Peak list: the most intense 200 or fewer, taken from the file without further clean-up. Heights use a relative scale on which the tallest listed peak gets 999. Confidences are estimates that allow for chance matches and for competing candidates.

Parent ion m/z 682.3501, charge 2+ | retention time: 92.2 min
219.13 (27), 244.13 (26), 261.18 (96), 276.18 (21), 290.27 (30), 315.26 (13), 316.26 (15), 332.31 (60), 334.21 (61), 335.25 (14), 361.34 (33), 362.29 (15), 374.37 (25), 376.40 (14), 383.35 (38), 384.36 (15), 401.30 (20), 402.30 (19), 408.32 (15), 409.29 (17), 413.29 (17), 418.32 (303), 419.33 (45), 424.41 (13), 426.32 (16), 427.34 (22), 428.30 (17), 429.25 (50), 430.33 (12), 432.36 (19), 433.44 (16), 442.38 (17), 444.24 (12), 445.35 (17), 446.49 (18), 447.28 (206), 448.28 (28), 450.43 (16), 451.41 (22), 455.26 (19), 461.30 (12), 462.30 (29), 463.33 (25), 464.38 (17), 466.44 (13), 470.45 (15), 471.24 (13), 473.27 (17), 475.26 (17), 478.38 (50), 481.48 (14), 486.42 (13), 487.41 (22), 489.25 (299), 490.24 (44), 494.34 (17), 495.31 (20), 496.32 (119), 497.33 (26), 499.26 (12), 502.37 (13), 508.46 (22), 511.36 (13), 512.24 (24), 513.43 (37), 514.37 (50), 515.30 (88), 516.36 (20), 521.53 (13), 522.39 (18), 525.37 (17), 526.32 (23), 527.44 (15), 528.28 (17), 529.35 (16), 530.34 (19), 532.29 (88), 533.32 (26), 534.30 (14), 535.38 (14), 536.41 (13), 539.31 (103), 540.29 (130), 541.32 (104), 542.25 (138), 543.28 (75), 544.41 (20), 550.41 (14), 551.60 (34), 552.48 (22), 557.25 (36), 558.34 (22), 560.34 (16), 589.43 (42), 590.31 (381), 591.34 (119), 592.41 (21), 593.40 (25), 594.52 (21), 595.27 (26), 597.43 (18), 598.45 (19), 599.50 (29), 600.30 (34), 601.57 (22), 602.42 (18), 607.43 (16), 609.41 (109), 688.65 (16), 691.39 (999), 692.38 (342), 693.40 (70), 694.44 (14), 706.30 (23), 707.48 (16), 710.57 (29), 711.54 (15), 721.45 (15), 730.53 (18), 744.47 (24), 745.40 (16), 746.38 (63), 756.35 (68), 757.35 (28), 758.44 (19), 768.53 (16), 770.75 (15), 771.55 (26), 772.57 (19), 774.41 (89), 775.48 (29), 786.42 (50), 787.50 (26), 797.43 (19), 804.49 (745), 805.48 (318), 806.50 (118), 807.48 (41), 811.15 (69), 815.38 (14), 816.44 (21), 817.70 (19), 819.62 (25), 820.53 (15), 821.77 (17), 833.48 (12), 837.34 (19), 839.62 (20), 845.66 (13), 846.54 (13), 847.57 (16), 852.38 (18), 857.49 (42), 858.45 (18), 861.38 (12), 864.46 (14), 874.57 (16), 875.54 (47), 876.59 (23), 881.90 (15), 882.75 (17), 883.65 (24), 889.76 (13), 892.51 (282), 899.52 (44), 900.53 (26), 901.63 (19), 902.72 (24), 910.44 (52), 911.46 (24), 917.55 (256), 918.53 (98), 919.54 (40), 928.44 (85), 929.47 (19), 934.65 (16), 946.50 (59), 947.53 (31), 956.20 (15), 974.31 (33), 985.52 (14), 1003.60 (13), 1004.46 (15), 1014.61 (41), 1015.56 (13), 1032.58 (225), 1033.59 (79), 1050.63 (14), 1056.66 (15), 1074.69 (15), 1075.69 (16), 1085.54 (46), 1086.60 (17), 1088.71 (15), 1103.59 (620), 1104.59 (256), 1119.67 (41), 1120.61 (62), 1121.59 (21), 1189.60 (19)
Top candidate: LM[Oxidation]ADLITTAGADR 50% / LM[Oxidation]ADLLTTAGADR 50%
Leucine and isoleucine cannot be told apart here.
Neutral mass: 1362.686 Da
Peaks accounted for, assuming the first:
691.39 → y(7)
804.49 → y(8)
1103.59 → y(11)
590.31 → y(6)
692.38 → y(7) isotope
805.48 → y(8) isotope
418.32 → y(4)
489.25 → y(5)
917.55 → y(9)
1104.59 → y(11) isotope
1032.58 → y(10)
447.28 → b(4)
542.25 → b(5)-H2O
591.34 → y(6) isotope
918.53 → y(9) isotope
261.18 → b(2)
774.41 → b(7)
532.29 → a(5)
928.44 → b(9)-H2O
1033.59 → y(10) isotope
756.35 → b(7)-H2O
332.31 → b(3)
946.50 → b(9)
429.25 → b(4)-H2O
786.42 → y(8)-H2O
875.54 → b(8)
899.52 → y(9)-H2O
490.24 → y(5) isotope
857.49 → b(8)-H2O
1014.61 → y(10)-H2O
361.34 → y(3)
947.53 → b(9) isotope
290.27 → y(2)
775.48 → b(7) isotope
448.28 → b(4) isotope
757.35 → b(7)-H2O isotope
876.59 → b(8) isotope
929.47 → b(9)-H2O isotope
858.45 → b(8)-H2O isotope
430.33 → b(4)-H2O isotope

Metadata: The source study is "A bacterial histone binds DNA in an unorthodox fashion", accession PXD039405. Sample details: organism: Bdellovibrio bacteriovorus; material: cells; extract: sucrose gradient top fraction (soluble cytosolic proteins); method: LTQ Orbitrap Velos, CID, 120 min stepped gradient. Digestion was done with trypsin. The fragments were produced by CID. Fragment tolerance: 0.5 m/z.